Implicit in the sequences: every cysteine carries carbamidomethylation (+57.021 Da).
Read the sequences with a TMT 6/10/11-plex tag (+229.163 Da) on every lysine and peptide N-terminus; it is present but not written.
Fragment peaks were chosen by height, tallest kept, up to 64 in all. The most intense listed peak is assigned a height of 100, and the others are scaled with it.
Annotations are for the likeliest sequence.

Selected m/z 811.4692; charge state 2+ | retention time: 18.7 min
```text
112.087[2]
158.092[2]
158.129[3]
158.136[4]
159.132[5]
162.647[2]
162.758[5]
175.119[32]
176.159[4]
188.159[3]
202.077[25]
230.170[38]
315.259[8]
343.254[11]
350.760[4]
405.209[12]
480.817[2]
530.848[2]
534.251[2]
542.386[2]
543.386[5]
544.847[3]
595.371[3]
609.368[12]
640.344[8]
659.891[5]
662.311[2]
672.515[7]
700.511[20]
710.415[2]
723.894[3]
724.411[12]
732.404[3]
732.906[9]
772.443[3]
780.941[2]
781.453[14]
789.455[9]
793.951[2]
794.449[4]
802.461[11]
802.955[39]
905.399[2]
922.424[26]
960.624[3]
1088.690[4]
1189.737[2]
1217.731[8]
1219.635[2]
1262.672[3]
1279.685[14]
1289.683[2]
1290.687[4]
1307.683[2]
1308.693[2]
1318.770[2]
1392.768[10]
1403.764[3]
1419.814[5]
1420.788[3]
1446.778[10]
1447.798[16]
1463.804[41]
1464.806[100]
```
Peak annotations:
ion	m/z
Imm-R-NH3	112.09
y1-NH3	158.09
y1	175.12
cleaved tag	230.17
a1	315.26
b1	343.25
y3	405.21
b4++	480.82
y4	534.25
b5++	544.85
b6++	609.37
y8++	640.34
b7++	659.89
y5	662.31
a2	672.52
b2	700.51
b8++	724.41
p-H2O++	802.46
p-NH3++	802.96
y7-NH3	905.40
y7	922.42
b4	960.62
b5	1088.69
a6	1189.74
b6	1217.73
y8	1279.69
b7	1318.77
Top candidate: IKPYQETER
Est. probability: 99%
Modified residues: only the fixed ones | Theoretical neutral mass: 1620.9241 Da | Cleavages seen: 7 of 8 | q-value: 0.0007 | Observed mass: 1620.924 Da | Order not fixed by the main ion series: P3-Y4

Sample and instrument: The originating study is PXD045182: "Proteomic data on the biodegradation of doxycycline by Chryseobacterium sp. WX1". The origin of the sample is Chryseobacterium sp. P567. Cells lysed in 8 M urea/1% SDS with sonication, BCA quantified, reduced, alkylated, digested; peptides TMT-labelled, pooled, fractionated by high-pH C18 UPLC; fractions analysed on Orbitrap Exploris 480. Sample conditions: strain: WX1; material: cells; time: 24 h; medium: doxycycline degradation medium. The proteins underwent trypsin digestion. Fragmentation by HCD; spectra measured on Orbitrap Exploris 480.